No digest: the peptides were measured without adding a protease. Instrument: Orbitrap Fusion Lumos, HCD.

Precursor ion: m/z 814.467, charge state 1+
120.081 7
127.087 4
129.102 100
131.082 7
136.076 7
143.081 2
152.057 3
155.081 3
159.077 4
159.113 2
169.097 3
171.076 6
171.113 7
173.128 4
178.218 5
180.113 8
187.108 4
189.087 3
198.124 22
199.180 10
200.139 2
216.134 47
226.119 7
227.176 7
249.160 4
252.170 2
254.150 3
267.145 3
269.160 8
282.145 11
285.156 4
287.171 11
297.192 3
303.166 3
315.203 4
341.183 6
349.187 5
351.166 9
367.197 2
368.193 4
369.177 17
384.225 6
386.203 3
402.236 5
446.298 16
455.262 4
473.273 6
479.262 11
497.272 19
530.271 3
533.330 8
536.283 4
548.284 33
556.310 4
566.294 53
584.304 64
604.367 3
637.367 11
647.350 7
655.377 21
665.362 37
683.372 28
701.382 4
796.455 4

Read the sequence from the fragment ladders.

The precursor, m/z 814.467 with charge state 1+, has neutral mass 813.460 Da.

y ions, from the C-terminus, starting at water plus a proton (19.018):
y 446.298: +427.280 = residues not identified by this step
y 533.330: +87.032 = S
y 604.367: +71.037 = A
Last y ion to MH+: 210.10 = residues not identified by this step

Reading the b ions from the N-terminus, with a proton (1.007) as the start:
b 282.145: +281.138 = residues not identified by this step
b 369.177: +87.032 = S
b 497.272: +128.095 = K
b 584.304: +87.032 = S
b 683.372: +99.068 = V
The gap from the last b ion to the whole peptide (MH+, less water) is 113.08, which corresponds to L/I

What the steps support is (210.10 Da)ASKSVL; they leave the rest open. L stands for leucine or isoleucine, which have the same mass.

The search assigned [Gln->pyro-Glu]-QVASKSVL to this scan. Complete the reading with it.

210.10 = [Gln->pyro-Glu]-QV (calculated 210.100)
Its calculated mass is 813.460 Da, and the precursor gives 813.460.

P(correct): 0.99
Fragment annotation:
254.15,a3
269.16,internal ASK-H2O
282.15,b3
285.16,internal SKS-H2O
287.17,internal ASK
297.19,internal KSV-H2O
303.17,internal SKS
315.20,internal KSV
341.18,a4
351.17,b4-H2O
369.18,b4
402.24,internal SKSV
446.30,y4
479.26,b5-H2O
497.27,b5
533.33,y5
556.31,a6
566.29,b6-H2O
584.30,b6
604.37,y6
655.38,a7
665.36,b7-H2O
683.37,b7
796.46,precursor-H2O